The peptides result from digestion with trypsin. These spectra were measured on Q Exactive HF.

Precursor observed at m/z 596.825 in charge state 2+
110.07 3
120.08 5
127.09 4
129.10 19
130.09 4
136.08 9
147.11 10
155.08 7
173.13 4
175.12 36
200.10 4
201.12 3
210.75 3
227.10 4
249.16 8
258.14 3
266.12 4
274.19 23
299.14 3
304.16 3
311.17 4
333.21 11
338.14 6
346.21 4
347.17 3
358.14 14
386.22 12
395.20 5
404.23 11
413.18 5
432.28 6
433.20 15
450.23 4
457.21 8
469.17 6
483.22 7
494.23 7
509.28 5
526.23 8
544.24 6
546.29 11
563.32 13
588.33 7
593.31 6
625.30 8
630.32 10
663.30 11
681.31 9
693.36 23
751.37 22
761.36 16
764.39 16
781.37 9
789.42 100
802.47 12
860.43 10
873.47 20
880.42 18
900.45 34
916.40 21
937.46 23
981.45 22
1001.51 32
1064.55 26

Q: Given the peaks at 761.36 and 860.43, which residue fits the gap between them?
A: The spacing of 99.07 matches valine (V), whose residue mass is 99.07.

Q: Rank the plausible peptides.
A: KFQPEMVSVK (99%)

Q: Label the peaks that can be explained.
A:
147.11  y1
333.21  y3
432.28  y4
563.32  y5
789.42  y7
1064.55  y9
404.23  b3
630.32  b5
761.36  b6
860.43  b7
129.10  y1-18
130.09  y1-17
900.45  y8-17
450.23  y8-18^2+
386.22  b3-18
358.14  int. PEM
457.21  int. PEMV
544.24  int. PEMVS
120.08  Imm-F
Apparently also in the isolation window: ETAQAFIGNDK (2+, m/z 597.29): y4 433.20, y5 546.29, y6 693.36, y7 764.39